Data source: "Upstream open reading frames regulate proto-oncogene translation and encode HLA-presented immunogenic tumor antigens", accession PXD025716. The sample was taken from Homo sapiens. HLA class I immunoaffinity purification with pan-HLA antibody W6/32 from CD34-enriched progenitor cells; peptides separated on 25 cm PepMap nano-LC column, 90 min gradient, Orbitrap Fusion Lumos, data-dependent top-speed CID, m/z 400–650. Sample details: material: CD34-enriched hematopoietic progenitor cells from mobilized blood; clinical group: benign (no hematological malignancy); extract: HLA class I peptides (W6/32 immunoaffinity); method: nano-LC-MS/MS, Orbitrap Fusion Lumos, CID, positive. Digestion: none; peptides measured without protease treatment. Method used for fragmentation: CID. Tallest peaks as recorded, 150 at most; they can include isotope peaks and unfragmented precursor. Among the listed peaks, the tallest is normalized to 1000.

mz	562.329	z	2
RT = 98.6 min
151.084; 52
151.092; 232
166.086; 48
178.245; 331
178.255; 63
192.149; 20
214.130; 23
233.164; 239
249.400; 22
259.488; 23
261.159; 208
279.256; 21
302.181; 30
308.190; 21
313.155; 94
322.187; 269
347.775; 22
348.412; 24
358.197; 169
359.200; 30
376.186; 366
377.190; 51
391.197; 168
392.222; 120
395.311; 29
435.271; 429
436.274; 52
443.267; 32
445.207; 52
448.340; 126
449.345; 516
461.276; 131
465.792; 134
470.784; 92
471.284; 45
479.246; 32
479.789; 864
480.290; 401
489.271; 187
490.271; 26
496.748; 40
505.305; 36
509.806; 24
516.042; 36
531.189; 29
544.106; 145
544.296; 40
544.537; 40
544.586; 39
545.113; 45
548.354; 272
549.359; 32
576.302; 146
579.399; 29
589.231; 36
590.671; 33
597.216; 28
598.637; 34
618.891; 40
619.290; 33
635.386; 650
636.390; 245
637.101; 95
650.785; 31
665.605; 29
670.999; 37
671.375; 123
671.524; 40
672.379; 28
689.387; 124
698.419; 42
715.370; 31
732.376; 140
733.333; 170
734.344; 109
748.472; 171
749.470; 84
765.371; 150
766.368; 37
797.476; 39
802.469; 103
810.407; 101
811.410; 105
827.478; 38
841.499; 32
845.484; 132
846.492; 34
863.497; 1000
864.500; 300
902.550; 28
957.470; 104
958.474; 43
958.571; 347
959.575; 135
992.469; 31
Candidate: FLDLSIIRF
Match confidence: very strong
Mods: none
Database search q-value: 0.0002
Organism: Homo sapiens
Measured neutral mass: 1122.643 Da
Order not fixed by the main ion series: F1-L2
What each peak is:
- 166.086: y1
- 322.187: y2
- 435.271: y3
- 548.354: y4
- 635.386: y5
- 748.472: y6
- 863.497: y7
- 261.159: b2
- 376.186: b3
- 489.271: b4
- 576.302: b5
- 689.387: b6
- 802.469: b7
- 958.571: b8
- 479.789: b8++
- 845.484: y7-H2O
- 671.375: b6-H2O
- 470.784: b8-H2O++
- 233.164: a2
- 461.276: a4
- 377.190: b3 M+1
- 436.274: y3 M+1
- 471.284: b8-H2O++ M+1
- 480.290: b8++ M+1
- 490.271: b4 M+1
- 549.359: y4 M+1
- 636.390: y5 M+1
- 672.379: b6-H2O M+1
- 749.470: y6 M+1
- 846.492: y7-H2O M+1
- 864.500: y7 M+1
- 959.575: b8 M+1